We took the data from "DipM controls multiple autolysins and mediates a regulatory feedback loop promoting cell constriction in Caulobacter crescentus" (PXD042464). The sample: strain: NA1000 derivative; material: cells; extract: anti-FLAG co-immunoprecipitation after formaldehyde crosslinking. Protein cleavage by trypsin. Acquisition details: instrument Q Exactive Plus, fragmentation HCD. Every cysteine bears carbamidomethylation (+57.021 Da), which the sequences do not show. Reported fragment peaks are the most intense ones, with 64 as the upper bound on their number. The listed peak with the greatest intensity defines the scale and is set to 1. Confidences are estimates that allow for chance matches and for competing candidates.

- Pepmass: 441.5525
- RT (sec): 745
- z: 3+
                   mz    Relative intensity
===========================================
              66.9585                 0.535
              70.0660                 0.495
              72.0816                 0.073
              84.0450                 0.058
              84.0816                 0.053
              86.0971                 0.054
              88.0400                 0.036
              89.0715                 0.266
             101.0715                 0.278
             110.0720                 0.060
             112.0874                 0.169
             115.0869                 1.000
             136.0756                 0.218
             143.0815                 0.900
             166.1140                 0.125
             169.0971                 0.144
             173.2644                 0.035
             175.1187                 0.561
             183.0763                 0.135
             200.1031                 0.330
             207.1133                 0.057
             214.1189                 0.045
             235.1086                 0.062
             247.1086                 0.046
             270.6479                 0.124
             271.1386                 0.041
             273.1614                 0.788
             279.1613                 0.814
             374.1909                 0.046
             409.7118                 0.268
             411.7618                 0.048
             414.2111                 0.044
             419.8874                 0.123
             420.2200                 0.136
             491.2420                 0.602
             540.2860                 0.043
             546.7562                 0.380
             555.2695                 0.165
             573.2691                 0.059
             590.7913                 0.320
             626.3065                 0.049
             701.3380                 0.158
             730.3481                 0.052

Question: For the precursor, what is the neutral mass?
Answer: Neutral mass: 1321.636 Da; formula: (m/z − 1.00728) × 3.

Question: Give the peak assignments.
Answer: {"72.0816": "immonium V", "84.0450": "immonium Q-17", "88.0400": "immonium D", "101.0715": "immonium Q", "112.0874": "immonium R-17", "115.0869": "a2", "136.0756": "immonium Y", "143.0815": "b2", "175.1187": "y1", "200.1031": "internal-AQ", "207.1133": "internal-YA-28", "214.1189": "b3", "235.1086": "internal-YA", "271.1386": "internal-AAQ", "273.1614": "y4^2+", "374.1909": "y6^2+", "409.7118": "y7^2+", "491.2420": "y8^2+", "546.7562": "y9-17^2+", "555.2695": "y9^2+", "590.7913": "y10^2+", "626.3065": "y11^2+", "730.3481": "y6-17"}

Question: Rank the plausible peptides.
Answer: AAAQYASDVRDR
How sure: almost certain
Next best: -

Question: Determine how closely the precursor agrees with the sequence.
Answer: Using the theoretical m/z of 441.5531, one obtains an error of -1.4 ppm.

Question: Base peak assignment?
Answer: That peak, m/z 115.0869, is a2: the first 2 residues (AA), charge 1+, minus CO.

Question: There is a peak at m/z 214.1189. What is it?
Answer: mz=214.1189; ion=b3; description=the first 3 residues (AAA), charge 1+